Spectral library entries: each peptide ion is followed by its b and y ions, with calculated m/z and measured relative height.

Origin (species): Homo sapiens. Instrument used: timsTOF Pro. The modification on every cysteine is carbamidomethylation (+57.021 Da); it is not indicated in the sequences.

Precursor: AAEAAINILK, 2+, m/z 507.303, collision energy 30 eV
272.1241;100 "b3+"
373.2809;75 "y3+"
742.4822;63 "y7+"
414.1983;62 "b5+"
487.3239;62 "y4+"
671.4450;56 "y6+"
942.5618;50 "y9+"
343.1612;49 "b4+"
871.5247;47 "y8+"
600.4079;46 "y5+"
527.2824;5 "b6+"

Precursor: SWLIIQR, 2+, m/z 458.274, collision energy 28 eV
529.3456;100 "y4+"
642.4297;86 "y5+"
303.1775;79 "y2+"
416.2616;71 "y3+"
387.2027;55 "b3+"
274.1186;43 "b2+"

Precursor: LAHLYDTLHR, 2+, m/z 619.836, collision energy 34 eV
641.3365;100 "y5+"
322.1874;94 "b3+"
917.4839;87 "y7+"
804.3999;77 "y6+"
1054.5428;68 "y8+"
927.4935;52 "b8+"
598.3348;35 "b5+"

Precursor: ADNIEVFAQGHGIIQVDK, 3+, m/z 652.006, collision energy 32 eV
770.9095;100 "y14++"
455.2613;77 "y8++"
966.5367;61 "y9+"
1165.6324;61 "y11+"
483.7720;54 "y9++"
772.4564;52 "y7+"
656.8541;50 "y12++"
706.3882;41 "y13++"
620.2913;38 "b12++"
583.3198;38 "y11++"
884.4730;34 "y16++"
489.2668;30 "y4+"
909.5153;27 "y8+"
827.4516;26 "y15++"
1094.5953;23 "y10+"
361.2082;17 "y3+"
602.3508;16 "y5+"
262.1397;12 "y2+"
301.1143;11 "b3+"
414.1983;11 "b4+"
547.8013;10 "y10++"

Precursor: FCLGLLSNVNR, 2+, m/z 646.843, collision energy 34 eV
985.5789;100 "y9+"
872.4948;94 "y8+"
702.3893;61 "y6+"
591.2960;59 "b5+"
815.4734;56 "y7+"
421.1904;53 "b3+"
704.3800;51 "b6+"
1145.6095;48 "y10+"
308.1064;43 "b2+"
589.3052;39 "y5+"
502.2732;22 "y4+"

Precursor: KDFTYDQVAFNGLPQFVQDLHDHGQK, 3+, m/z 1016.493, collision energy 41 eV
693.8199;100 "b12++"
990.4897;68 "y17++"
492.2453;64 "b4+"
1548.7554;60 "y13+"
774.8813;56 "y13++"
584.2787;55 "y5+"
770.3356;54 "b6+"
1026.0083;47 "y18++"
721.3376;45 "y6+"
1075.5425;41 "y19++"
1290.1136;40 "b22++"
655.3086;38 "b5+"
834.4217;36 "y7+"
469.2518;33 "y4+"
1451.7026;31 "y12+"
1176.5756;20 "y10+"
1499.7166;6 "b13+"

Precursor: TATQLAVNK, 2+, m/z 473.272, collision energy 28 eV
672.4039;100 "y6+"
360.2242;61 "y3+"
773.4516;60 "y7+"
431.2613;34 "y4+"
544.3453;30 "y5+"
844.4887;29 "y8+"
274.1397;26 "b3+"
402.1983;25 "b4+"
261.1557;24 "y2+"
515.2824;18 "b5+"

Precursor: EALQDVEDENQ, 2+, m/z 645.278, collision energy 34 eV
261.1194;100 "y2+"
390.1619;97 "y3+"
634.2314;65 "y5+"
1143.4800;61 "b10+"
314.1711;57 "b3+"
1029.4371;57 "b9+"
785.3676;51 "b7+"
900.3945;46 "b8+"
656.3250;39 "b6+"
976.3854;37 "y8+"
557.2566;34 "b5+"

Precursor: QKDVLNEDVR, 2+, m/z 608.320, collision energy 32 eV
632.2998;100 "y5+"
518.2569;90 "y4+"
274.1874;83 "y2+"
844.4523;66 "y7+"
959.4792;57 "y8+"
942.4527;54 "b8+"
745.3839;52 "y6+"
372.1878;13 "b3+"

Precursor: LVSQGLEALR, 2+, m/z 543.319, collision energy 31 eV
873.4789;100 "y8+"
658.3882;81 "y6+"
972.5472;56 "y9+"
300.1918;25 "b3+"
786.4468;21 "y7+"
488.2827;18 "y4+"
359.2401;15 "y3+"
601.3668;13 "y5+"
727.3985;11 "b7+"

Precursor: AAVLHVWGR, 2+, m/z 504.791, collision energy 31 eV
654.3470;100 "y5+"
492.2929;84 "b5+"
517.2881;74 "y4+"
418.2197;49 "y3+"
767.4311;47 "y6+"
866.4995;40 "y7+"
591.3613;32 "b6+"
777.4406;27 "b7+"